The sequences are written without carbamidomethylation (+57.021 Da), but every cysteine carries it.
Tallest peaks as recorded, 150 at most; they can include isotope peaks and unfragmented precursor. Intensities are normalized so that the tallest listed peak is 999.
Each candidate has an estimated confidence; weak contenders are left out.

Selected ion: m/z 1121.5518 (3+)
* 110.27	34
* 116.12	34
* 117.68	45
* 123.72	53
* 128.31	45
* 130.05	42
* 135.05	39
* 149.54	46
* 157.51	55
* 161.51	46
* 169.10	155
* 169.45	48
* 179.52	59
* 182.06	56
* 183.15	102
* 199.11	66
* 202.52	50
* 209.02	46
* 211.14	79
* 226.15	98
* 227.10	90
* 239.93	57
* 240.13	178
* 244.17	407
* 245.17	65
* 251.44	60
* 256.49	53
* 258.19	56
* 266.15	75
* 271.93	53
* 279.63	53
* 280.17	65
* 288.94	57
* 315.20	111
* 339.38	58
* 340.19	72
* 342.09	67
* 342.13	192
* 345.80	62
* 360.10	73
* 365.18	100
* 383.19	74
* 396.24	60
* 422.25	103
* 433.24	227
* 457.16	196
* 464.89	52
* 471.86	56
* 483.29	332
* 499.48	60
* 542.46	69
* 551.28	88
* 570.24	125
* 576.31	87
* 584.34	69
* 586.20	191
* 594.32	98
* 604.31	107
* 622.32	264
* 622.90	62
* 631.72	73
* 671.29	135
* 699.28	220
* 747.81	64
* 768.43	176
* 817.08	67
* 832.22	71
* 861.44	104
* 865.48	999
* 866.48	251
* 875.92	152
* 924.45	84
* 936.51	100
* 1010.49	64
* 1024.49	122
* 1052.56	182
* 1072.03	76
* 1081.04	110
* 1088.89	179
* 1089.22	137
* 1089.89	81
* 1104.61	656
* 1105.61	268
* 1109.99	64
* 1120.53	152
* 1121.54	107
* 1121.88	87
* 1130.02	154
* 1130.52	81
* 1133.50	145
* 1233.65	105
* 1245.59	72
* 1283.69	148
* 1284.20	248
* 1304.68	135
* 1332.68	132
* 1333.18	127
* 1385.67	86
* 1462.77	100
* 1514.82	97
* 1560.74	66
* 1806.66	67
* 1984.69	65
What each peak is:
y9 865.48
y12 1104.61
y2 244.17
y5 483.29
y12 13C 1105.61
y9 13C 866.48
y28-H3PO4^2 13C 1284.20
y9^2 433.24
b6 699.28
internal PEDD 457.16
internal PED 342.13
internal PEDDE 586.20
precursor-H3PO4^3 1088.89
internal APA 240.13
y8 768.43
internal PA 169.10
b22^2 1130.02
b18-H3PO4^2 875.92
y28-H3PO4^2 1283.69
precursor-H3PO4^3 13C 1089.22
y14 1304.68
a6 671.29
y28^2 1332.68
y28^2 13C 1333.18
b5 570.24
y3 315.20
b22-H3PO4^2 1081.04
y13 1233.65
internal PPAR 422.25
a2 183.15
y10 936.51
y2-H2O 226.15
y16 1514.82
internal PE 227.10
internal PPSTPA 551.28
b13 1385.67
b19-H3PO4^2 924.45
b22^2 13C 1130.52
b2 211.14
internal PPA 266.15
internal PPST 383.19
internal EDD 360.10
b3 340.19
y6 584.34
internal EDD-H2O 342.09
internal TP 199.11
y2 13C 245.17
Potential peptides:
1. LPEDDEPPARPPAPAGAS[Phospho]PLAEPAAPPSTPAAPK [very strong]
Modified residues: phosphorylation on S18
Molecular formula: C146H229N38O51P
Calculated mass: 3361.6232 Da
Error: +3.1 ppm
Bonds covered: 16 of 33
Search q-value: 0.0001
Organism: Mus musculus
Precursor neutral mass: 3361.634 Da
Order not shown by the fragments: L1-P2, P7-A13, P14-S18, P19-L20, P23-A24, P27-S28, P30-A31, P33-K34

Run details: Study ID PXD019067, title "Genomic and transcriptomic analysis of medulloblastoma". Source organism: Mus musculus. Conditions of this sample: material: cerebellar neural progenitor cells (primary culture); extract: phosphopeptides. Proteolytic enzyme: trypsin. The mass spectrometer used for acquisition was LTQ Orbitrap Elite.